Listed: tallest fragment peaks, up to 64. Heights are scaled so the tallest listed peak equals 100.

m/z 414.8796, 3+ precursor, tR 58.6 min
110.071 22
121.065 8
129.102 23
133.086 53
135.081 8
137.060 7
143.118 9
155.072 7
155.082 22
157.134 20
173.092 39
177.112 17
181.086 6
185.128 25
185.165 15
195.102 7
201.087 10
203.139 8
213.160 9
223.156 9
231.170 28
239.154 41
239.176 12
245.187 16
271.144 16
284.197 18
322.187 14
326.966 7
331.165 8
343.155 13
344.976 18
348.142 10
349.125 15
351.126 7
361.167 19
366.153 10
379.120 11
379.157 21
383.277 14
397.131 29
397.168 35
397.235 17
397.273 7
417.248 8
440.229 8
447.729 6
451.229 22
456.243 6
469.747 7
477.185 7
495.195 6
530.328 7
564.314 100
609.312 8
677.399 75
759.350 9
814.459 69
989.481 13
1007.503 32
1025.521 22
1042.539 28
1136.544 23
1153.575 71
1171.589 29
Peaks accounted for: [(110.071, "imm(H)"), (173.092, "a2"), (201.087, "b2"), (322.187, "y2"), (366.153, "internal NNH"), (451.229, "y3"), (456.243, "y7-NH3++"), (495.195, "internal ENNH"), (564.314, "y4"), (677.399, "y5"), (814.459, "y6"), (1025.521, "y8-NH3"), (1042.539, "y8"), (1153.575, "y9-H2O"), (1171.589, "y9")]
Putative peptide: AENNHILERF (99%)
Error: +1.4 ppm
Share of listed intensity explained: 41%
Backbone bonds with an ion: 7 of 9
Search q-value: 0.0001
Source protein: Serine/threonine-protein kinase TBK1 (TBK1, Q9UHD2)
Residues: 705-714
Order taken from the database: R9-F10

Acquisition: The sample comes from Homo sapiens. Sample details: material: primary tumor tissue (sigmoid colon); clinical group: colon adenocarcinoma; extract: HLA class I peptides (W6/32 immunoprecipitation). No digest: the peptides were measured without adding a protease. Acquired on Orbitrap Ascend.